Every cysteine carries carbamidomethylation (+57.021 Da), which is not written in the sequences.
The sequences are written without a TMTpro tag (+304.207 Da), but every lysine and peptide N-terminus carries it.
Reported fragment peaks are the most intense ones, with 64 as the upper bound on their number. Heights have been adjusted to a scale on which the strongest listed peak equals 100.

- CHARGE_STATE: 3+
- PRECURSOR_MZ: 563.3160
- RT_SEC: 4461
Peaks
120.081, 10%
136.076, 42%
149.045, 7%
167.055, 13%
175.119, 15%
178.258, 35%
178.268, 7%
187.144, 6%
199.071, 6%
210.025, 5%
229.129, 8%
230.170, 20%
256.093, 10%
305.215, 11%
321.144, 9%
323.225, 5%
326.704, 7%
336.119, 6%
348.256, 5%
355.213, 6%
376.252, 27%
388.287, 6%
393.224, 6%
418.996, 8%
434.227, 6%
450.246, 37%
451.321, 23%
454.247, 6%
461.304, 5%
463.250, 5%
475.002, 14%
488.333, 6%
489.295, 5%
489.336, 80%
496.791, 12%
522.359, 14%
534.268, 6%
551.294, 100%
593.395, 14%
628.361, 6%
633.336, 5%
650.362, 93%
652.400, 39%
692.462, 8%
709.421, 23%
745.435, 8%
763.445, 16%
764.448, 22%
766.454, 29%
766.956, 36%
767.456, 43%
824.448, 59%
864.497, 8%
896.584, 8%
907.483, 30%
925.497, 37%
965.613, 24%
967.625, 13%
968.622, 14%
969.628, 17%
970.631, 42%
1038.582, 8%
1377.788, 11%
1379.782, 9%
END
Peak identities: 175.119 = y1 +R; 393.224 = y3 +FA; 450.246 = y4 +G; 551.294 = y5 +T; 650.362 = y6 +V; 763.445 = y7 +L; 864.497 = y8 +T; 376.252 = b1 +A; 489.336 = b2 +L; 652.400 = b3 +Y; 709.421 = b4 +G; 824.448 = b5 +D; 925.497 = b6 +T; 1038.582 = b7 +L; 229.129 = y2-17; 534.268 = y5-17; 633.336 = y6-17; 745.435 = y7-18; 907.483 = b6-18; 348.256 = a1; 336.119 = int YGD; 120.081 = immonium F; 136.076 = immonium Y; 305.215 = tag ion
Peptide candidates:
  ALYGDTLVTGFAR [firm]
Precursor error: -0.2 ppm; Matched intensity: 56%; Bond coverage: 11 of 12; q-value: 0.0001; From protein: Methylcrotonoyl-CoA carboxylase beta chain, mitochondrial (Mccc2, Q3ULD5); Location: 349-361; Precursor neutral mass: 1686.926 Da

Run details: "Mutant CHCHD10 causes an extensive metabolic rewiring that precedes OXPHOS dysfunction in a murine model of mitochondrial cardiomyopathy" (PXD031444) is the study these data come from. Source organism: Mus musculus. Recorded for this sample: material: heart. The digest was prepared with trypsin. Measured on Orbitrap Fusion Lumos (HCD).